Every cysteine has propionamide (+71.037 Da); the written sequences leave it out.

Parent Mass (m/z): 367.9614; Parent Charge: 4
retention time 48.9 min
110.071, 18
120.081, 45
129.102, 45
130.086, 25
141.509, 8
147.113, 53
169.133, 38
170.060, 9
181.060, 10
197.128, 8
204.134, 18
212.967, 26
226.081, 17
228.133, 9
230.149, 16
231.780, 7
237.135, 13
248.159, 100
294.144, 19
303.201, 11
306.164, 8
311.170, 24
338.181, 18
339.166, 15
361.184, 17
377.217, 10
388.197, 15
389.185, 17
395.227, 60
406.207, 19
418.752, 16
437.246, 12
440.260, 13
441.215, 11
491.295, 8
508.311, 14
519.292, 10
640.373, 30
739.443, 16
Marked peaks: 147.113: y1 +K, 204.134: y2 +G, 303.201: y3 +V, 440.260: y4 +H, 640.373: y6 +SL, 739.443: y7 +V, 418.752: y8++ +P, 406.207: b3 +KYN, 519.292: b4 +I, 129.102: y1-H2O, 130.086: y1-NH3, 388.197: b3-H2O, 389.185: b3-NH3, 491.295: a4, 311.170: internal NPV, 338.181: internal SLH, 437.246: internal VSLH, 110.071: immonium H
Suggested sequence: KYNINPVSLHVGK (99%)
Mods: none; Molecular formula: C67H109N19O18; Monoisotopic mass: 1467.8198 Da; Precursor error: -2.2 ppm; Explained intensity: 45%; Bonds covered: 9 of 12; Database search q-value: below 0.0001; Source protein: Alpha-aminoadipic semialdehyde synthase, mitochondrial (AASS, A8E657); Location: 523-535; Observed mass: 1467.816 Da; Residues the ladder does not order: K1-N3, S8-L9

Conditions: The sample under study is from Bos taurus. Experimental condition: strain: German Holstein; material: kidney cortex and medulla; medium: total mixed ration, 15% crude protein. The protein sample was treated with trypsin for digestion. Run on Q Exactive HF.